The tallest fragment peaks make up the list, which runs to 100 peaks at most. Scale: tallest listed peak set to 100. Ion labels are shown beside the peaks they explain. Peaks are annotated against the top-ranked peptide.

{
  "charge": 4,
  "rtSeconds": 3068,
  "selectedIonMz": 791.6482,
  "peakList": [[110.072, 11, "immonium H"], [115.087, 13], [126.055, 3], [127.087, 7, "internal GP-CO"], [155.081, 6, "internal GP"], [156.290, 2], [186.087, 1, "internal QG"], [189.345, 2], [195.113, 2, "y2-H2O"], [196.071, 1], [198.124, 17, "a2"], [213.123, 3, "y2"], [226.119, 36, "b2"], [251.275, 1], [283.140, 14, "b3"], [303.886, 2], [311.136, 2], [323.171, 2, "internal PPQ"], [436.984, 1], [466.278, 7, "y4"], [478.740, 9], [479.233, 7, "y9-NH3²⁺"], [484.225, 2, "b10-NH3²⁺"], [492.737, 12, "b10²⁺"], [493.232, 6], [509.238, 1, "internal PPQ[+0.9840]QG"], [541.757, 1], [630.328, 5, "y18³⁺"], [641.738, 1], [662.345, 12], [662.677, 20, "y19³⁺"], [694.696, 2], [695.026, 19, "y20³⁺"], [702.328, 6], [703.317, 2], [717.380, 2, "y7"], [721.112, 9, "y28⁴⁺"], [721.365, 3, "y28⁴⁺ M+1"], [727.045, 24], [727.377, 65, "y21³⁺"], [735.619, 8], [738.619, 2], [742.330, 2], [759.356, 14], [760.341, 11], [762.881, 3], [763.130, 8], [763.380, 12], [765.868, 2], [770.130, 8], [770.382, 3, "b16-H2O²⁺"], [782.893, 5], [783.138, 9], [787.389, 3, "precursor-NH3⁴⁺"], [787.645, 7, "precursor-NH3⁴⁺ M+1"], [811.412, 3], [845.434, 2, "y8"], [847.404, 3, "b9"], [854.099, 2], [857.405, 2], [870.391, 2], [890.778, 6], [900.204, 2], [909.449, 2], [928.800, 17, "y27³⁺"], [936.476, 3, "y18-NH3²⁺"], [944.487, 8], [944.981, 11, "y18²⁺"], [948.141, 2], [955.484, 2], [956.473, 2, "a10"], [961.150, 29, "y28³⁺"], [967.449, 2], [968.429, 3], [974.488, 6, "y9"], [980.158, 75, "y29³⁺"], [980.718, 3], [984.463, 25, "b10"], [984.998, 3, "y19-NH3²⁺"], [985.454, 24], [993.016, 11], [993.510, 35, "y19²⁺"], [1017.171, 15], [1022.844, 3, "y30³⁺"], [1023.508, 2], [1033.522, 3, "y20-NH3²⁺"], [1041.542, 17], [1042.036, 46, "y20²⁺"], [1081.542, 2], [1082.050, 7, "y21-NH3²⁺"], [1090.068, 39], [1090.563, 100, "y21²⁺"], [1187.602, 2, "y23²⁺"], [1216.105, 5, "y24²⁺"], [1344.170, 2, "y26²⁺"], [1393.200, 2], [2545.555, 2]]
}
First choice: PQGPPQQGGHPPPPQGRPQGPPQ[+0.9840]QGGHPRPP (35%); alternatively PQGPPQQGGHPPPPQ[+0.9840]GRPQGPPQQGGHPRPP (30%); alternatively PQGPPQQGGHPPPPQGRPQ[+0.9840]GPPQQGGHPRPP (30%)
The site of the modification is ambiguous.
Protein: Salivary acidic proline-rich phosphoprotein 1/2 (PRH1, P02810)
Location: 91-121
Taxon: Homo sapiens

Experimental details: This sample is of Homo sapiens origin. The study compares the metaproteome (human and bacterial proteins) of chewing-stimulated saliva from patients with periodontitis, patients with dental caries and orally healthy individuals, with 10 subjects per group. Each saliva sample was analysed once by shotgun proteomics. Fragmentation type: HCD.